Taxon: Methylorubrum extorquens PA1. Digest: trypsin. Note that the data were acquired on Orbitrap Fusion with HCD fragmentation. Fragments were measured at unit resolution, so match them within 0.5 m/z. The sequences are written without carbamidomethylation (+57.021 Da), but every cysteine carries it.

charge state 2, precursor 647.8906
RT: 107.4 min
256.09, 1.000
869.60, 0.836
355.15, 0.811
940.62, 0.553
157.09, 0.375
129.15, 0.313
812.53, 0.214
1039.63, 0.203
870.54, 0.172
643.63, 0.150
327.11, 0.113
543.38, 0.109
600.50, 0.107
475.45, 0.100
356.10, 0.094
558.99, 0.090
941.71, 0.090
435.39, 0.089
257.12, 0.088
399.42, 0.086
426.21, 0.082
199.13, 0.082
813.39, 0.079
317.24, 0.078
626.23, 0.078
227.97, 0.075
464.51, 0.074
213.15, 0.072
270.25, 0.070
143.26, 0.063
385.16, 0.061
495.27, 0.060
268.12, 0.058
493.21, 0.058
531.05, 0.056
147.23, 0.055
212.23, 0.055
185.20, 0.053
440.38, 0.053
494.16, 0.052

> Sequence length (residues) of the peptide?
Residues: 13.

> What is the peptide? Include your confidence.
[Carbamyl]-IVVAGPGDLLGLK
Chance of being right: 0.90

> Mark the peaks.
{"b2": 256.09, "y9": 869.60, "b3": 355.15, "y10": 940.62, "b1": 157.09, "a1": 129.15, "y8": 812.53, "y11": 1039.63, "y9 isotope": 870.54, "a3": 327.11, "y5": 543.38, "b3 isotope": 356.10, "y10 isotope": 941.71, "y9++": 435.39, "b4": 426.21, "y8 isotope": 813.39, "y3": 317.24, "y1": 147.23}

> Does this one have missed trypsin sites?
None.

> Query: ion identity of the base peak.
Identity of m/z 256.09: b2 - the first 2 residues (IV), charge 1+.

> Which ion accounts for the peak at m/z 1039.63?
m/z 1039.63 is labelled y11, which refers to the last 11 residues (VAGPGDLLGLK), charge 1+.